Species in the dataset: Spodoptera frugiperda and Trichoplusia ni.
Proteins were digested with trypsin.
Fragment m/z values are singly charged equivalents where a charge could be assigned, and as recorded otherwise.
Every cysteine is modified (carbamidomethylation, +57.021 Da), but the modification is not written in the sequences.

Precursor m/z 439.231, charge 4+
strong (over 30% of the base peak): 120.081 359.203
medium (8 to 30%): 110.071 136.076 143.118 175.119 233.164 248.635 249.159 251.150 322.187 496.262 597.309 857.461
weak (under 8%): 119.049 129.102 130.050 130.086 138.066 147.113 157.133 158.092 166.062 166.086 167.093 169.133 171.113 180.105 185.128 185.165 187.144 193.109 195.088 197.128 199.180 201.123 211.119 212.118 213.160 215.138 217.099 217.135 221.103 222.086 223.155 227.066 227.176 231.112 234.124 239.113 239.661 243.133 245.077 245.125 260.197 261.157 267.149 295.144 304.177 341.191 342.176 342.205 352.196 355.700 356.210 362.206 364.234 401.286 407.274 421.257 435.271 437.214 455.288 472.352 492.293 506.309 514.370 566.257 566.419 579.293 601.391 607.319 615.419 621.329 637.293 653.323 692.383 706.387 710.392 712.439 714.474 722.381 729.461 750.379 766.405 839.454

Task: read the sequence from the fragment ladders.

For precursor m/z 439.231 and charge 4+: neutral mass 1752.895 Da.

y series, C-terminal residue first, counted from water plus a proton (19.018):
y1 175.119: +156.101 = R
y3 359.203: +184.084 = a gap consistent with P + S
y4 496.262: +137.059 = H
y5 597.309: +101.047 = T
y6 710.392: +113.083 = L/I
y7 857.461: +147.069 = F
What remains between the final y ion and the whole peptide (MH+)? 896.44 = an unassigned stretch

The b-ion series, read from the N-terminus, with a start of 1.007 (one proton):
b2 185.128: +184.121 = a gap consistent with A + L/I
b3 322.187: +137.059 = H
b4 435.271: +113.084 = L/I
b5 506.309: +71.038 = A
b6 621.329: +115.020 = D
b7 750.379: +129.050 = E

Given the precursor mass, the b ion at 750.379 and the y ion at 857.461 break bonds that are 147.07 apart: F

Reading, N- to C-terminus: <184.121>HLADEFFLTH<184.084>R (unresolved stretches are given as masses). L = Leu or Ile.

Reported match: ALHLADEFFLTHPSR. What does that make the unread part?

AL weighs 184.121, for the gap of 184.121.
PS weighs 184.085, for the gap of 184.084.
Its calculated mass is 1752.895 Da, and the precursor gives 1752.895.

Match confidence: 0.99
Marked peaks: 120.081 = Imm-F; 359.203 = y3; 597.309 = y5; 110.071 = Imm-H; 322.187 = b3; 175.119 = y1; 496.262 = y4; 233.164 = int(FL-CO); 857.461 = y7; 248.635 = y4++; 251.150 = int(LH); 710.392 = y6; 621.329 = b6; 435.271 = b4; 239.113 = int(TH); 750.379 = b7; 355.700 = y6++; 267.149 = int(FF-CO); 261.157 = int(FL); 437.214 = int(HLAD); 304.177 = b3-H2O; 506.309 = b5; 295.144 = int(FF); 157.133 = a2; 223.155 = int(LH-CO); 215.138 = int(LT); 187.144 = int(LT-CO); 342.176 = y3-NH3; 352.196 = int(LTH); 362.206 = int(FLT); 407.274 = a4; 839.454 = y7-H2O; 722.381 = a7; 211.119 = int(TH-CO); 227.066 = int(DE-H2O); 341.191 = y3-H2O; 158.092 = y1-NH3; 245.077 = int(DE); 185.128 = b2; 180.105 = y3++; 364.234 = int(LHL); 692.383 = y6-H2O; 221.103 = int(TH-H2O); 245.125 = y2-NH3; 197.128 = int(LT-H2O)